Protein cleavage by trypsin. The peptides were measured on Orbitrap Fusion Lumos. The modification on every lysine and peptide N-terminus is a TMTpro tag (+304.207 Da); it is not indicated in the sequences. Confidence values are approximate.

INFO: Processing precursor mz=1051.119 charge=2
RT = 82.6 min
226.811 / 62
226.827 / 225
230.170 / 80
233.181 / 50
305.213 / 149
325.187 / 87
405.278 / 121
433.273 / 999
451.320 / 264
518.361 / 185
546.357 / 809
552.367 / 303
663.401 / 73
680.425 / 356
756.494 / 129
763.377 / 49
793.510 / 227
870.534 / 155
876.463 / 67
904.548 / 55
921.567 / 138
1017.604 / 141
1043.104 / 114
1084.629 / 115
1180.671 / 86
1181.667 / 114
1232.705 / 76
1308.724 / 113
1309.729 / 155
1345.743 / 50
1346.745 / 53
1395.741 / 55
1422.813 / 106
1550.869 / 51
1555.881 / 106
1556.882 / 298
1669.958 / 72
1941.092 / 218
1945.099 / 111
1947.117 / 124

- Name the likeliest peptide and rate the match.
  QLPLNFYQIQTK 99%

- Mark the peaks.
  305.213	whole tag
325.187	PLN internal
405.278	a1
433.273	b1
451.320	y1
518.361	a2
546.357	b2
552.367	y2
663.401	y3-NH3
680.425	y3
756.494	b4
763.377	PLNFYQ internal
793.510	y4
870.534	b5
904.548	y5-NH3
921.567	y5
1017.604	b6
1084.629	y6
1180.671	b7
1181.667	b7 13C
1308.724	b8
1309.729	b8 13C
1345.743	y8
1346.745	y8 13C
1555.881	y10

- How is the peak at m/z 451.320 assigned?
  The peak at m/z 451.320 is assigned to y1, which represents the last residue (K), charge 1+.

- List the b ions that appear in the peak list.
  b1, b2, b4, b5, b6, b7 and b8.

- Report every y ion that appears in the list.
  y1, y2, y3, y4, y5, y6, y8 and y10.